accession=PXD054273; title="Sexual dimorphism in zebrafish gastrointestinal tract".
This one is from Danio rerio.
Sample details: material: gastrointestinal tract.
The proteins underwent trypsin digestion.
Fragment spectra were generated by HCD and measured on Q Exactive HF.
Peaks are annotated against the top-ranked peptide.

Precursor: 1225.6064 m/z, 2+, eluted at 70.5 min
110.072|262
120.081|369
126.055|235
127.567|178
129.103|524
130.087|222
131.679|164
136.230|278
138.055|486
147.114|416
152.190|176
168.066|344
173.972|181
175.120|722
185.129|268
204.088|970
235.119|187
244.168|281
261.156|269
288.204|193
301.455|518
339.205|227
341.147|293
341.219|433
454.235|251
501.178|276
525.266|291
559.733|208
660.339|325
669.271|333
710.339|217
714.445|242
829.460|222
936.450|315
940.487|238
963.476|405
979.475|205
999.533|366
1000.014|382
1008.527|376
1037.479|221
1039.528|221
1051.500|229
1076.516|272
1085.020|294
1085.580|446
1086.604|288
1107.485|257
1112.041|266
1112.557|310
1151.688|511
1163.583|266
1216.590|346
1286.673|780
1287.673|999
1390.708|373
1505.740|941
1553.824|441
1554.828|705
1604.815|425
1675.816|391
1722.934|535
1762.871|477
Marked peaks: 175.120 -> y(1) +R; 288.204 -> y(2) +L; 714.445 -> y(6); 1390.708 -> y(11); 1505.740 -> y(12) +D; 1604.815 -> y(13) +V; 1762.871 -> y(15) +SA; 963.476 -> y(16)++ +Y; 1085.020 -> y(18)++ +QD; 525.266 -> b(5); 1076.516 -> y(18)-NH3++; 1216.590 -> prec-H2O++; 339.205 -> int(PLQ)
Shortlist:
* APLQDYSAVDC(cam)C(cam)IKDEVVVLR, probability 90%
Chemical formula: C105H172N28O35S2
Calculated mass: 2449.1981 Da
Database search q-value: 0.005
Organism: Danio rerio
Precursor neutral mass: 2449.198 Da
Residues whose order the peaks leave open: A1-L3, Q4-D5, S7-A8, C11-D15, E16-V19